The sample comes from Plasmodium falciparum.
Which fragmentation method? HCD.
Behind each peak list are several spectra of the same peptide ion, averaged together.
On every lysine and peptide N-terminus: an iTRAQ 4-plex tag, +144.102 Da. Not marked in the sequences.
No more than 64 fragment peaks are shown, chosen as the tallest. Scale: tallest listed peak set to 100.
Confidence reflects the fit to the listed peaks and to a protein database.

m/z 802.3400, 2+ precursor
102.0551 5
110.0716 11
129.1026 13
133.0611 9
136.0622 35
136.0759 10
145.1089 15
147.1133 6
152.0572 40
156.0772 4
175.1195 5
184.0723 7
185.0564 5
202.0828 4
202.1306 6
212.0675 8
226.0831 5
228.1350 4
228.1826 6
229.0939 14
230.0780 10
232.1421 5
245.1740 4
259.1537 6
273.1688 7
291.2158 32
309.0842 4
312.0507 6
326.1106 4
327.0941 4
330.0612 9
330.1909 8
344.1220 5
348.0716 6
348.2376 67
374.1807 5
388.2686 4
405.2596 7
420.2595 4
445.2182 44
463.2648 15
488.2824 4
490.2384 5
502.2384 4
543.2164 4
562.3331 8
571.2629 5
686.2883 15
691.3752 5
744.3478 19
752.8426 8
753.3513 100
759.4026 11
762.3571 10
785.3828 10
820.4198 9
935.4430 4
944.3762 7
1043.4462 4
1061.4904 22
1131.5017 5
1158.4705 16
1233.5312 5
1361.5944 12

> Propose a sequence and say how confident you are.
GAGDGS[Phospho]DEEVDGK [near certain]

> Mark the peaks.
753.3513 precursor-98(2+); 348.2376 y2; 445.2182 b4; 291.2158 y1; 1061.4904 y9-98; 1158.4705 b11-98; 463.2648 y3; 686.2883 b7-98; 145.1089 cleaved tag; 230.0780 internal-GDG; 820.4198 y6; 562.3331 y4; 330.1909 b3; 944.3762 b9-98; 273.1688 b2; 202.1306 b1; 1233.5312 y11-98; 571.2629 b6-98; 102.0551 Imm-E; 691.3752 y5; 1043.4462 b10-98; 543.2164 y8-17(2+); 502.2384 b5; 245.1740 a2; 935.4430 y7

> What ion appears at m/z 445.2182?
m/z 445.2182 corresponds to b4, i.e. the first 4 residues (GAGD), charge 1+.

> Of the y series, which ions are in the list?
y1, y2, y3, y4, y5, y6 and y7.

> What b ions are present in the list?
b1, b2, b3, b4 and b5.